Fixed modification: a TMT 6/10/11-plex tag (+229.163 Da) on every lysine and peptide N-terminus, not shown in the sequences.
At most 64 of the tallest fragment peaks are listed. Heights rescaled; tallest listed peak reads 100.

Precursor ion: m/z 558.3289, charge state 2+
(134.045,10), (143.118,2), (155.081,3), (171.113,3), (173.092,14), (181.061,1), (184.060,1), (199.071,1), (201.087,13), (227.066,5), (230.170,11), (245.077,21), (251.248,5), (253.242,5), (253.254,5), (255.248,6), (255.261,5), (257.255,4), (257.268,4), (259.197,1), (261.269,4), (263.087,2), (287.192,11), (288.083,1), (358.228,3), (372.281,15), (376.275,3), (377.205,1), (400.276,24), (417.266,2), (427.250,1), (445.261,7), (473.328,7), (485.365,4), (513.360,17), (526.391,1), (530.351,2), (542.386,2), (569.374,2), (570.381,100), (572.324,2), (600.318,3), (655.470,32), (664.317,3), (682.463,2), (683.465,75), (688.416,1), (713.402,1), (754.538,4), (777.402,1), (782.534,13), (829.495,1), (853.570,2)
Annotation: y1 = 134.045, y2 = 263.087, b1 = 287.192, b2 = 400.276, b3 = 513.360, b4 = 570.381, b5 = 683.465, b6 = 782.534, b7 = 853.570, y2-18 = 245.077, a1 = 259.197, a2 = 372.281, a3 = 485.365, a4 = 542.386, a5 = 655.470, a6 = 754.538, int. IG-28 = 143.118, int. IG = 171.113, int. AE-28 = 173.092, int. AE = 201.087, cleaved tag = 230.170
Best match: GIIGLVAED, probability 0.99
Chemical formula: C47[13C]4H87N10[15N]O16 | Monoisotopic mass: 1114.6437 Da | Precursor error: -0.4 ppm | Bonds covered: 8 of 8 | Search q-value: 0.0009 | Protein: p54 protein (p54, O49927) | Residues: 159-167

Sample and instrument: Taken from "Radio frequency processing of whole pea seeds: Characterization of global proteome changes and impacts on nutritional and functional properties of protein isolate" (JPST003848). The analysed material came from Lathyrus oleraceus subsp. oleraceus. Sample conditions: material: seed protein isolate. Proteins were subjected to digestion with trypsin. Recorded on Q Exactive.